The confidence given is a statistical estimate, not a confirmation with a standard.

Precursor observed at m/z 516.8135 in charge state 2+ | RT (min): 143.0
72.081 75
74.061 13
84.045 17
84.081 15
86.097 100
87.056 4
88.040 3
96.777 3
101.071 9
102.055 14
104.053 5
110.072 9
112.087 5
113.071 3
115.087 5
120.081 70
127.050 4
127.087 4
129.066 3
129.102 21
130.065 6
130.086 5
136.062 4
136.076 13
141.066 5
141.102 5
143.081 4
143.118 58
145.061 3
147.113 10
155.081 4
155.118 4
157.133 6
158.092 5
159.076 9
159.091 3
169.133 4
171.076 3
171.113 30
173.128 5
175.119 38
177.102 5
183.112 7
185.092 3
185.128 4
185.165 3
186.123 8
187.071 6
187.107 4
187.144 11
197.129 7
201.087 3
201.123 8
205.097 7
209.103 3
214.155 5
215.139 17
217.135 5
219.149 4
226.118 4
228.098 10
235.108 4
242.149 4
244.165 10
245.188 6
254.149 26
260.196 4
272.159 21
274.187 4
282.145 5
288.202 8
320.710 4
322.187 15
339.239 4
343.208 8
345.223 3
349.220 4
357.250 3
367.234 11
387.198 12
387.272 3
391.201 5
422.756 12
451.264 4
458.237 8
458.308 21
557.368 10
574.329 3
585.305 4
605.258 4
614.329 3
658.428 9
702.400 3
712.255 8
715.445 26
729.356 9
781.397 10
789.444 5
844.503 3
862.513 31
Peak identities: 175.119 = y(1) +R | 274.187 = y(2) +V | 387.272 = y(3) +L | 458.308 = y(4) +A | 658.428 = y(6) +TV | 715.445 = y(7) +G | 862.513 = y(8) +F | 171.113 = b(2) +AV | 158.092 = y(1)-NH3 | 320.710 = y(6)-H2O++ | 349.220 = y(7)-H2O++ | 844.503 = y(8)-H2O | 422.756 = y(8)-H2O++ | 458.237 = b(5)-H2O | 143.118 = a(2) | 141.066 = internal GT-H2O | 157.133 = internal AL-CO | 159.076 = internal GT | 173.128 = internal TV-CO | 177.102 = internal FG-CO | 183.112 = internal TV-H2O | 185.128 = internal AL | 201.123 = internal TV | 205.097 = internal FG | 254.149 = internal TVA-H2O | 272.159 = internal TVA | 72.081 = V immonium | 74.061 = T immonium | 86.097 = L/I immonium | 112.087 = R-NH3 immonium | 120.081 = F immonium
Proposed peptide: AVFGTVALVR 99%
Modifications: none; Calculated monoisotopic mass: 1031.6128 Da; Precursor error: -0.3 ppm; Explained intensity: 58%

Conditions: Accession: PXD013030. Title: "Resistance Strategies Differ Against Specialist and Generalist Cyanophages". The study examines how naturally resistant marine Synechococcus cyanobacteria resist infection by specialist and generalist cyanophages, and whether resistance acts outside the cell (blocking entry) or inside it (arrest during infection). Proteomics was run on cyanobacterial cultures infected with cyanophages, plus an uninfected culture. The sample: organism: Synechococcus; treatment: cyanophage infection. Digestion was done with trypsin. The spectra come from Q Exactive, and fragmentation was by HCD.